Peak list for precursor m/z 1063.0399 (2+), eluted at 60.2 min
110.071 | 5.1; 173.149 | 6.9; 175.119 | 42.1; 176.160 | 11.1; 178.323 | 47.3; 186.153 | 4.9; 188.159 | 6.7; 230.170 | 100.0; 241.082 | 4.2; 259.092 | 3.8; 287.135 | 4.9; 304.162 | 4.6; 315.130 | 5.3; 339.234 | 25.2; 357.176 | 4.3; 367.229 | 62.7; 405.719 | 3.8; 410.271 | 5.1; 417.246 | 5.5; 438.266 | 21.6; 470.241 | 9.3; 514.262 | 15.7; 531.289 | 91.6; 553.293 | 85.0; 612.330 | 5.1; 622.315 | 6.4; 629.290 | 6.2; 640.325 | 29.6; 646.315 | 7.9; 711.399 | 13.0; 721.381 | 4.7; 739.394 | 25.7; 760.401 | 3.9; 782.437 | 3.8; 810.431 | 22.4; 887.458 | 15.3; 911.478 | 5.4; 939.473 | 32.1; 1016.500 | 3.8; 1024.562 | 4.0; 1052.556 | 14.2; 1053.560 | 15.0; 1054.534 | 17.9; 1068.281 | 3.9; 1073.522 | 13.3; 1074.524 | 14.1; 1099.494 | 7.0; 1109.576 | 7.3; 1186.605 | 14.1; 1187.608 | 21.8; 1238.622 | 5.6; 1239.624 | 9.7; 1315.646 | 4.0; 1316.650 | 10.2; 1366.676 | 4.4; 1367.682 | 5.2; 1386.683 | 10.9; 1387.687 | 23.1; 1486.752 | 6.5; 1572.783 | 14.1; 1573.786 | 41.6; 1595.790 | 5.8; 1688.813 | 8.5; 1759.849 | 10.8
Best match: [TMT6plex]-HADSVAELGEQIDNLQ[Deamidated]R, probability 0.99
PTMs: a TMT 6/10/11-plex tag on the N-terminus and deamidation on Q16
Calculated monoisotopic mass: 2124.0650 Da
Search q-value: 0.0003
Order not shown by the fragments: none
Fragment assignments: 175.119 y1+, 304.162 y2+, 417.246 y3+, 531.289 y4+, 646.315 y5+, 887.458 y7+, 1016.500 y8+, 1073.522 y9+, 1186.605 y10+, 1315.646 y11+, 1386.683 y12+, 1572.783 y14+, 367.229 b1+, 438.266 b2+, 553.293 b3+, 640.325 b4+, 739.394 b5+, 810.431 b6+, 939.473 b7+, 1052.556 b8+, 1109.576 b9+, 1238.622 b10+, 1366.676 b11+, 287.135 y2-NH3+, 514.262 y4-NH3+, 629.290 y5-NH3+, 622.315 b4-H2O+, 721.381 b5-H2O+, 339.234 a1+, 410.271 a2+, 612.330 a4+, 711.399 a5+, 782.437 a6+, 911.478 a7+, 1024.562 a8+, 1054.534 parent-NH3++, 315.130 GEQ internal, 357.176 QID internal, 110.071 imm. H, 230.170 intact tag, 1053.560 b8+ isotope, 1074.524 y9+ isotope, 1367.682 b11+ isotope

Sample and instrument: Source species: Mus musculus. Protease for the digest: trypsin. These spectra were measured on Orbitrap Fusion Lumos.